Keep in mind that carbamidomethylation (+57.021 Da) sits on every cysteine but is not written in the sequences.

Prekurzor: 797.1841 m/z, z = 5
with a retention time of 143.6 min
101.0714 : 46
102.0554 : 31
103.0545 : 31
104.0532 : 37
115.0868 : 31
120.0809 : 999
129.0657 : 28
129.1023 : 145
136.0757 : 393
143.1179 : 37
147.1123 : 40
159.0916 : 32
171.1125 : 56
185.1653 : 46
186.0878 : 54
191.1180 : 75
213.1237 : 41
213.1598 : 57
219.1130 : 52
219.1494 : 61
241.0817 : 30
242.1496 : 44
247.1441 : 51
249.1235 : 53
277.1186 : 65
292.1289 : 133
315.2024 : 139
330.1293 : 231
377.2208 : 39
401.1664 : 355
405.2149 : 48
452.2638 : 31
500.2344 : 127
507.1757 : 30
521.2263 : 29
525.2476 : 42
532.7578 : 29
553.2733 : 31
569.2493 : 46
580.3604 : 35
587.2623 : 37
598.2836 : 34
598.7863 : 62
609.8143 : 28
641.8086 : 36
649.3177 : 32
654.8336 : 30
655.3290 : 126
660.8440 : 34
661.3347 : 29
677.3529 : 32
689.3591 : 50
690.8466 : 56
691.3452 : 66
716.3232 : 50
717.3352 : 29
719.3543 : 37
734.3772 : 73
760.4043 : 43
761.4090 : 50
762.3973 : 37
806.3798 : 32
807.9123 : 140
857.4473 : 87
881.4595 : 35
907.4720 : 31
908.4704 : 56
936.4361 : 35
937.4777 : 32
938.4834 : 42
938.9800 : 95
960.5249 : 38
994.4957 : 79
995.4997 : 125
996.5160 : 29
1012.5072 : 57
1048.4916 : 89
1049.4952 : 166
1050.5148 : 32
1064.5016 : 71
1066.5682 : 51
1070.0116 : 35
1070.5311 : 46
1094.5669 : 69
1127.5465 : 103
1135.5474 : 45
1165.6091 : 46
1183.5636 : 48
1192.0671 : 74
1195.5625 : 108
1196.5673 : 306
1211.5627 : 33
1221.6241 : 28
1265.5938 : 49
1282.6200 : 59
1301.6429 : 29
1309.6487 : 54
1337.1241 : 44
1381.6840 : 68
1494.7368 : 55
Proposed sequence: AGYLSTNTQQFVAAFEDDFYVFFVFNHQDKHPAK
Est. probability: 98%
PTMs: none; Formula: C187H257N45O53; Matched intensity: 43%; Bond coverage: 22 of 33; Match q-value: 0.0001; Protein: Plexin-B2 (Plxnb2, B2RXS4); Residues: 208-241; Protein's organism: Mus musculus; Observed mass: 3980.884 Da; Order not shown by the fragments: A1-G2, S5-Q9, V12-A13, F25-D29, P32-A33
Peak annotations:
101.0714 → a2
102.0554 → Imm-E
120.0809 → Imm-F
129.0657 → b2
129.1023 → y1-H2O
136.0757 → Imm-Y
147.1123 → y1
242.1496 → int(VAA)
292.1289 → b3
315.2024 → y3
377.2208 → a4
405.2149 → b4
452.2638 → y4
507.1757 → int(FEDD)
580.3604 → y5
660.8440 → y11 2+
734.3772 → y12 2+
807.9123 → y13 2+
857.4473 → y14 2+
936.4361 → b9
938.9800 → y15 2+
1012.5072 → y16 2+
1064.5016 → b10
1070.0116 → y17 2+
1127.5465 → y18 2+
1183.5636 → y19-NH3 2+
1192.0671 → y19 2+
1211.5627 → b11
1221.6241 → y10
1265.5938 → y20 2+
1381.6840 → b13

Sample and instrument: The biological material was derived from Mus musculus. Experimental condition: genotype: wild type; material: intestine; extract: integral membrane fraction (carbonate-extracted); time: adult. Enzymatic digestion was performed using trypsin.